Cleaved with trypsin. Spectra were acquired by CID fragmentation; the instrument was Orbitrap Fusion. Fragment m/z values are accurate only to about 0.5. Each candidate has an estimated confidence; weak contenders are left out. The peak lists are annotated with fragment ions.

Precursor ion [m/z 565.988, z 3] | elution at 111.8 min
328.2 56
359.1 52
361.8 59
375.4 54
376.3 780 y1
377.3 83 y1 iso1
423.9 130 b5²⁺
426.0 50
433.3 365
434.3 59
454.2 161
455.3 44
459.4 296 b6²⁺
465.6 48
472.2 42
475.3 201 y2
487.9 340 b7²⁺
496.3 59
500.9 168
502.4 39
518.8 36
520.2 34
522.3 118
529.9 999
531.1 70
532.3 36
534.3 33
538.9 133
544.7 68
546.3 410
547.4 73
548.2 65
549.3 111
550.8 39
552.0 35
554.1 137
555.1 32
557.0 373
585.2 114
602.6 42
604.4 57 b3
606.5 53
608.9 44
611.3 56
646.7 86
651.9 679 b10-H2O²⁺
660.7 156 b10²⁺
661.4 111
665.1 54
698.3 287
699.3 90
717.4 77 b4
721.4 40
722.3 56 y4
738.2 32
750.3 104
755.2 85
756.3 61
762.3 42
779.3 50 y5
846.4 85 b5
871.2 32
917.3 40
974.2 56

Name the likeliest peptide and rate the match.
(tmt)-NLFIEAGC(cam)SVK(tmt), 0.99

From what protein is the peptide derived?
Polypyrimidine tract-binding protein 3 (PTBP3, O95758), residues 493 to 503.

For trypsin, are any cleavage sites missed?
No missed cleavages.